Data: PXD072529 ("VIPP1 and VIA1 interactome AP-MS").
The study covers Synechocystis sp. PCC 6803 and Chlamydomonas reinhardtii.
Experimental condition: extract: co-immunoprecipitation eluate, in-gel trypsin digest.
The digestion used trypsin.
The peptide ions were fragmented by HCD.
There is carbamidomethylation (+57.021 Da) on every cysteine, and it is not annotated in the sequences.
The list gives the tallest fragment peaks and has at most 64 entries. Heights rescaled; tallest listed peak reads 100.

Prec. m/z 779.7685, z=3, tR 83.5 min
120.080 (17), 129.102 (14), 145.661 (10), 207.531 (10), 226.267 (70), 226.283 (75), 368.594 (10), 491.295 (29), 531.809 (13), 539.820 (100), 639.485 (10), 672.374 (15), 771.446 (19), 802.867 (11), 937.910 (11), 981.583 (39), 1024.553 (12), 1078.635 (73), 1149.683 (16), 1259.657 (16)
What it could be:
* LKEVIDNQTFAPPLVQLQQR | strong, 90%
Formula: C105H173N29O31 | Monoisotopic mass: 2336.2852 Da | Backbone bonds with an ion: 4 of 19 | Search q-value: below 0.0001 | Order not shown by the fragments: L1-A11, P13-L14, Q16-R20
Fragment matches: y5 = 672.374, y6 = 771.446, y8 = 981.583, y8^2 = 491.295, y9 = 1078.635, y9^2 = 539.820, b11 = 1259.657, Imm-F = 120.080